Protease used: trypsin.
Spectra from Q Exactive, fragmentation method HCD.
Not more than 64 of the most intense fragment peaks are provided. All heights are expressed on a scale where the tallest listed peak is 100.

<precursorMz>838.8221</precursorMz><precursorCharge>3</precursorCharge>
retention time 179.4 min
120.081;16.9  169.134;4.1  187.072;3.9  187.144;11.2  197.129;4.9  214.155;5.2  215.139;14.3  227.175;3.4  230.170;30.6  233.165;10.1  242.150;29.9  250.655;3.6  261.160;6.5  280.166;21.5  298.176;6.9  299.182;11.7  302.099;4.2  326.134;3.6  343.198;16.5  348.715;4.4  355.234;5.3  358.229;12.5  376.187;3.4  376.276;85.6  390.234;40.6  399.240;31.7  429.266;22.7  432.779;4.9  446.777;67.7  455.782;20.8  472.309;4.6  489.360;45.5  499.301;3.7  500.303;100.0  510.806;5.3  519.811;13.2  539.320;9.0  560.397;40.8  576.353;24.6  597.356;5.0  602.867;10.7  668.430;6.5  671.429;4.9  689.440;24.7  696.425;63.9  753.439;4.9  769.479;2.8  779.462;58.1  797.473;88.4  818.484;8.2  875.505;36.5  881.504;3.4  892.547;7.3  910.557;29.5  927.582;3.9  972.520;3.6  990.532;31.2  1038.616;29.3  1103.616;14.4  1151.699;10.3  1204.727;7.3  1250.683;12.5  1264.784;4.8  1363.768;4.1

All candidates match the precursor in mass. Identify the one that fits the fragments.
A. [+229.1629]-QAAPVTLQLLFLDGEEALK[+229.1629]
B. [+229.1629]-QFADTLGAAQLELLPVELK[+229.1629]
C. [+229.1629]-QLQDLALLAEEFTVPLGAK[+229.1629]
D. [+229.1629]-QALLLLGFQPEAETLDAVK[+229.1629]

[+229.1629]-QAAPVTLQLLFLDGEEALK[+229.1629], candidate A.

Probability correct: 99%
Fragment ions: 120.081 -> F immonium, 169.134 -> int. PV-CO, 187.072 -> int. GE, 187.144 -> int. TL-CO, 197.129 -> int. PV, 214.155 -> int. LQ-CO, 215.139 -> int. TL, 227.175 -> int. LL, 230.170 -> tag ion, 233.165 -> int. LF-CO, 242.150 -> int. LQ, 261.160 -> int. LF, 280.166 -> int. PVT-H2O, 298.176 -> int. PVT, 302.099 -> int. DGE, 343.198 -> int. TLQ, 355.234 -> int. LQL, 358.229 -> b1, 376.187 -> int. FLD, 376.276 -> y1, 429.266 -> b2, 472.309 -> a3, 489.360 -> y2, 500.303 -> b3, 539.320 -> int. PVTLQ, 560.397 -> y3, 597.356 -> b4, 668.430 -> a5, 671.429 -> y4-H2O, 689.440 -> y4, 696.425 -> b5, 769.479 -> a6, 779.462 -> b6-H2O, 797.473 -> b6, 818.484 -> y5, 875.505 -> y6, 892.547 -> b7-H2O, 910.557 -> b7, 972.520 -> y7-H2O, 990.532 -> y7, 1038.616 -> b8, 1103.616 -> y8, 1151.699 -> b9, 1250.683 -> y9, 1264.784 -> b10, 1363.768 -> y10